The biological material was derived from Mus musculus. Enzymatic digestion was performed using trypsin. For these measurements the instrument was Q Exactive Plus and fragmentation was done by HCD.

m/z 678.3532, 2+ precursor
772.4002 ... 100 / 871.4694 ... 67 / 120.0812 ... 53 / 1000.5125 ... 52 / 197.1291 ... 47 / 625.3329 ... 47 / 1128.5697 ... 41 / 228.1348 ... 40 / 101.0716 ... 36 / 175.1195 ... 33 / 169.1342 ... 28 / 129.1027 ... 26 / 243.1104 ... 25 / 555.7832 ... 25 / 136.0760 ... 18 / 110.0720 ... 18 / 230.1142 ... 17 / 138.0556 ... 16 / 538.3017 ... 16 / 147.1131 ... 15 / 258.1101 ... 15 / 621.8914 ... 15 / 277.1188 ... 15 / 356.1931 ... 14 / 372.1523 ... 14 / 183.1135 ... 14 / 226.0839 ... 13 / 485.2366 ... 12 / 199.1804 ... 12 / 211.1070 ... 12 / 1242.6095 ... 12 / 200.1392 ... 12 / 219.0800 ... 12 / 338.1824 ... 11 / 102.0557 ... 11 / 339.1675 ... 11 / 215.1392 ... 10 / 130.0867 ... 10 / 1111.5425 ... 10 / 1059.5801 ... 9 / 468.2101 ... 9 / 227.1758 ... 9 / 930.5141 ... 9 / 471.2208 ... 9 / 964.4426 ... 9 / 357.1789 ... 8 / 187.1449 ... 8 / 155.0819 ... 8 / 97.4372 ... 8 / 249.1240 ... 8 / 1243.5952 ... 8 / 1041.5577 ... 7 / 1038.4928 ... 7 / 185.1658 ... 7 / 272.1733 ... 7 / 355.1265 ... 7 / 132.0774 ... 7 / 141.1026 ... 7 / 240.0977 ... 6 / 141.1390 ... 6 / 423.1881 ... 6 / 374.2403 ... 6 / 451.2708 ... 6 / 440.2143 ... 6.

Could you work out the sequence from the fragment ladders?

Precursor at m/z 678.3532 and 2+, hence neutral mass 1354.692 Da.

Here is the y series, read from the C-terminus and starting from water plus a proton (19.018):
y1 175.1195: +156.1017 = R
y2 338.1824: +163.0629 = Y
y3 451.2708: +113.0884 = L/I
y4 538.3017: +87.0309 = S
y5 625.3329: +87.0312 = S
y6 772.4002: +147.0673 = F
y7 871.4694: +99.0692 = V
y8 1000.5125: +129.0431 = E
y9 1128.5697: +128.0572 = Q
y10 1242.6095: +114.0398 = N
From the last y ion up to MH+: 113.09 = L/I

The b ions, taken from the N-terminus, build up from a proton (1.007):
b2 228.1348: +227.1275 = maybe A + R, or L/I + N, or Q + V; order not shown
b3 356.1931: +128.0583 = Q
b4 485.2366: +129.0435 = E

The peptide in the match is INQEVFSSLYR, at 1354.688 Da by calculation. Caveat: nothing in these steps tells L from I.

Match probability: 0.99
Peak identities: 772.40 y(6) | 871.47 y(7) | 120.08 immonium F | 1000.51 y(8) | 625.33 y(5) | 1128.57 y(9) | 228.13 b(2) | 101.07 immonium Q | 175.12 y(1) | 243.11 internal NQ | 555.78 y(9)-H2O++ | 136.08 immonium Y | 230.11 internal QE-CO | 538.30 y(4) | 258.11 internal QE | 356.19 b(3) | 372.15 internal NQE | 485.24 b(4) | 211.11 b(2)-NH3 | 1242.61 y(10) | 200.14 a(2) | 338.18 y(2) | 102.06 immonium E | 339.17 b(3)-NH3 | 1111.54 y(9)-NH3 | 468.21 b(4)-NH3 | 471.22 internal NQEV | 357.18 internal QEV | 240.10 internal QE-H2O | 451.27 y(3)